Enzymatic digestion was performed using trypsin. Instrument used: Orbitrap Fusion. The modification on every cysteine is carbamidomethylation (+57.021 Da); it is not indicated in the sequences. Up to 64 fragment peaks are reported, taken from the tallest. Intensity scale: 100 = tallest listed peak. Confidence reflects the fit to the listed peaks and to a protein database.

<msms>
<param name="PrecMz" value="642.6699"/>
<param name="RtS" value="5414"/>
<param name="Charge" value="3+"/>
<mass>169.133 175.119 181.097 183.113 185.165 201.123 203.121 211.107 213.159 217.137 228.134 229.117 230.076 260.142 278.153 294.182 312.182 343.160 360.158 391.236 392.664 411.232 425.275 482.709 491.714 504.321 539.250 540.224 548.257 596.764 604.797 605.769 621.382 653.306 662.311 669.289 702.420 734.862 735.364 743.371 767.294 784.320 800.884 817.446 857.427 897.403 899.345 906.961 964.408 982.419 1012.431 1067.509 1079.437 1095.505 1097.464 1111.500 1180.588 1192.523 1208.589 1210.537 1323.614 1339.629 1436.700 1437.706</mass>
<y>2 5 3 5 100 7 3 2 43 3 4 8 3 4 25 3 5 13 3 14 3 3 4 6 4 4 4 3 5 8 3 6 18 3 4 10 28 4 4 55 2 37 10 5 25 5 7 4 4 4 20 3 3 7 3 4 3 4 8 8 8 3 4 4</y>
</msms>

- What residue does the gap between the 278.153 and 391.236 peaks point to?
  The peaks are 113.083 apart, matching leucine or isoleucine (L/I) with residue mass 113.084.

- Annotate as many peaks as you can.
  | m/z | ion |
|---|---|
| 278.153 | y2 |
| 391.236 | y3 |
| 504.321 | y4 |
| 702.420 | y6 |
| 817.446 | y7 |
| 743.371 | y13++ |
| 800.884 | y14++ |
| 857.427 | y15++ |
| 906.961 | y16++ |
| 213.159 | b2 |
| 260.142 | y2-H2O |
| 294.182 | y5-H2O++ |
| 734.862 | y13-NH3++ |
| 185.165 | a2 |
| 201.123 | internal-ID-CO |
| 229.117 | internal-ID |
| 425.275 | internal-PTLL |
| 669.289 | internal-PNRGED |
| 735.364 | y13-NH3++ isotope |

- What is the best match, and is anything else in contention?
  - LVIDPNRGEDDPTLLMK - high

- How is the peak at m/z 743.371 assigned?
  You are looking at y13++ at m/z 743.371, which corresponds to the last 13 residues (PNRGEDDPTLLMK), charge 2+.